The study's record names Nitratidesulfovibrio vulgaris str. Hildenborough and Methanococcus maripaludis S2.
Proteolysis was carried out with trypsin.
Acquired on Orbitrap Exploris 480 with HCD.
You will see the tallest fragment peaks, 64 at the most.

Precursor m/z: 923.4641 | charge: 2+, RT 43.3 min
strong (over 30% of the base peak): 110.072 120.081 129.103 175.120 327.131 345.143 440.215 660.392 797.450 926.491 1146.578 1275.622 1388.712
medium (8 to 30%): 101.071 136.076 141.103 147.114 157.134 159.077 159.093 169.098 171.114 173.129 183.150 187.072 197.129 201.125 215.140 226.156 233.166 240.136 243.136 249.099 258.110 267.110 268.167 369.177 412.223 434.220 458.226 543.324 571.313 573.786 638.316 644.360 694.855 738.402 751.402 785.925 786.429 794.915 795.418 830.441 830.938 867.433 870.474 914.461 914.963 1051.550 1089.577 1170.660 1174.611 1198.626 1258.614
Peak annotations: {"y1 +R": 175.12, "y6": 660.39, "y7 +H": 797.45, "y8 +E": 926.49, "y10 +GY": 1146.58, "y10++": 573.79, "y11 +E": 1275.62, "y11++": 638.32, "y12 +L": 1388.71, "y12++": 694.86, "y13++ +L": 751.40, "y14++ +S": 794.92, "y15++ +A": 830.44, "b2 +DA": 187.07, "b3 +A": 258.11, "b4 +S": 345.14, "b5 +L": 458.23, "b6 +L": 571.31, "b4-H2O": 327.13, "b5-H2O": 440.22, "a2": 159.08, "precursor-H2O++": 914.46, "precursor-NH3++": 914.96, "int SL-CO": 173.13, "int SL": 201.13, "int LE-CO": 215.14, "int LE": 243.14, "int EH-H2O": 249.10, "int EH": 267.11, "imm. H": 110.07, "imm. Y": 136.08, "y14++ 13C": 795.42, "y15++ 13C": 830.94}
Likeliest peptide: DAASLLEGYEHGMALLR, 0.99
Modified residues: none
Chemical formula: C80H128N22O26S
Share of listed intensity explained: 63%
Backbone bonds with an ion: 10 of 16
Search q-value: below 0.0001
From protein: DNA repair protein RecN (recN, Q728Y9)
Species: Nitratidesulfovibrio vulgaris